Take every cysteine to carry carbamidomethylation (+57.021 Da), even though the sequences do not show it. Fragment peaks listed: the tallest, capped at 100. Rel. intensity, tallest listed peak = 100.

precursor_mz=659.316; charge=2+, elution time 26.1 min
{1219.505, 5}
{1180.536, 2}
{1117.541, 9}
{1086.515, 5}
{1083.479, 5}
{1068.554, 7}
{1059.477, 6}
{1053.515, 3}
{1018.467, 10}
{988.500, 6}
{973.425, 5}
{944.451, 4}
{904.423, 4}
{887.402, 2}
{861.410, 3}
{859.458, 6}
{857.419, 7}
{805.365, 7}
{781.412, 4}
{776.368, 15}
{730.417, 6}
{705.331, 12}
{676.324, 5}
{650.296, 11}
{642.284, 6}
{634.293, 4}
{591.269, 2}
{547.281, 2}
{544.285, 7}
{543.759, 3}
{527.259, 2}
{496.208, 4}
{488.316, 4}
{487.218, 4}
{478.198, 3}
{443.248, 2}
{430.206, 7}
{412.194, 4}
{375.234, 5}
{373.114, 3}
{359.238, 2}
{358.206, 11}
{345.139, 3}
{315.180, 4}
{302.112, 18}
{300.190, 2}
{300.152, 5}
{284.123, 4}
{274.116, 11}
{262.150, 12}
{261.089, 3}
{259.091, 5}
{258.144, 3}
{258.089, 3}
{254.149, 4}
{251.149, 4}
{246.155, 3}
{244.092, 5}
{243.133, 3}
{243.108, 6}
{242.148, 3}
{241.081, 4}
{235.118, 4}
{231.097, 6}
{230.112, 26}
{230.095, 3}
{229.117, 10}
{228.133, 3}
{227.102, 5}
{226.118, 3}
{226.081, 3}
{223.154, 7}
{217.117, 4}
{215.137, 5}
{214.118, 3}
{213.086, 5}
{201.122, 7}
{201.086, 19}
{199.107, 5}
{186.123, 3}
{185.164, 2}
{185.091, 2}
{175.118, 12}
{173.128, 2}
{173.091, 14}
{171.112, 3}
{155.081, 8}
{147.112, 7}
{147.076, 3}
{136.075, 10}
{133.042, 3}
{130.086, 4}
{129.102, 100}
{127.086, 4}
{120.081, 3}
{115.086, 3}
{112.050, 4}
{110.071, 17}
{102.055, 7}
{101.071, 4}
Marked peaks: 175.118 = y1+, 246.155 = y2+, 359.238 = y3+, 634.293 = y5+, 705.331 = y6+, 776.368 = y7+, 904.423 = y8+, 1018.467 = y9+, 1117.541 = y10+, 201.086 = b2+, 300.152 = b3+, 887.402 = y8-NH3+, 102.055 = a1+, 173.091 = a2+, 101.071 = imm Q, 133.042 = imm C(cam)
Candidates, best first:
1. EAVNQAACDLAR - 0.99
PTMs: only the fixed ones | Formula: C52H88N18O20S | Calculated mass: 1316.6143 Da | Source protein: Betaine--homocysteine S-methyltransferase 1-like isoform X1 (LOC116297504, A0A6P8I1E8) | Specificity: one end was not made by the enzyme | Residues the ladder does not order: E1-A2, C8-D9

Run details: Origin (species): Actinia fragacea. Sample details: extract: SDT buffer protein extract, trypsin digest. The protease here was trypsin. MS instrument: Q Exactive HF.